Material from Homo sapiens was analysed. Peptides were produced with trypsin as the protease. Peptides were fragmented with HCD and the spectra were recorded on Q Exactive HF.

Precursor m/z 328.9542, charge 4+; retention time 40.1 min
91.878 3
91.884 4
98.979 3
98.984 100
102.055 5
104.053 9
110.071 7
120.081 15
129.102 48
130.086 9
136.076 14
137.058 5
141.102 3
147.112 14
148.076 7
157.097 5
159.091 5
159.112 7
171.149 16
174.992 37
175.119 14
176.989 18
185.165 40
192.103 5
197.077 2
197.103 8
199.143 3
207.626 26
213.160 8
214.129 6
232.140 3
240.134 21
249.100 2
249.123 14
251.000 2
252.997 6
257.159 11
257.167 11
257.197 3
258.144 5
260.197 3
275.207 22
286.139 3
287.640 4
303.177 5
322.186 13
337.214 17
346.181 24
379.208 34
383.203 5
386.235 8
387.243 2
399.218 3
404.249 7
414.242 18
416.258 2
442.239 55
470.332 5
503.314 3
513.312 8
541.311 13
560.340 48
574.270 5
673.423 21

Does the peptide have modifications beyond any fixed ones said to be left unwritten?
Negative.

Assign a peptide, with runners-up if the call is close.
GRDIVVLGVEKK - 99%

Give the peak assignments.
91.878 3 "n/a"
91.884 4 "n/a"
98.979 3 "n/a"
98.984 100 "n/a"
102.055 5 "imm(E)"
104.053 9 "n/a"
110.071 7 "n/a"
120.081 15 "n/a"
129.102 48 "y1-H2O"
130.086 9 "y1-NH3"
136.076 14 "n/a"
137.058 5 "n/a"
141.102 3 "n/a"
147.112 14 "y1"
148.076 7 "n/a"
157.097 5 "n/a"
159.091 5 "n/a"
159.112 7 "n/a"
171.149 16 "n/a"
174.992 37 "n/a"
175.119 14 "n/a"
176.989 18 "n/a"
185.165 40 "n/a"
192.103 5 "n/a"
197.077 2 "n/a"
197.103 8 "b2-NH3"
199.143 3 "n/a"
207.626 26 "n/a"
213.160 8 "n/a"
214.129 6 "b2"
232.140 3 "n/a"
240.134 21 "n/a"
249.100 2 "n/a"
249.123 14 "n/a"
251.000 2 "n/a"
252.997 6 "n/a"
257.159 11 "n/a"
257.167 11 "n/a"
257.197 3 "y2-H2O"
258.144 5 "n/a"
260.197 3 "n/a"
275.207 22 "y2"
286.139 3 "internal GVE"
287.640 4 "n/a"
303.177 5 "n/a"
322.186 13 "n/a"
337.214 17 "y6++"
346.181 24 "n/a"
379.208 34 "n/a"
383.203 5 "n/a"
386.235 8 "y3-H2O"
387.243 2 "n/a"
399.218 3 "n/a"
404.249 7 "y3"
414.242 18 "a4"
416.258 2 "n/a"
442.239 55 "b4"
470.332 5 "n/a"
503.314 3 "y4"
513.312 8 "a5"
541.311 13 "b5"
560.340 48 "y5"
574.270 5 "n/a"
673.423 21 "y6"

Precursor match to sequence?
The calculated value is m/z 328.9541, and the resulting error is +0.2 ppm.

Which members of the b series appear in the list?
b2, b4 and b5.

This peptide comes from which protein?
Proteasome subunit alpha type-7 (PSMA7, O14818), residues 37 to 48.

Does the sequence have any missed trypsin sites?
n = 2; after R2 and K11.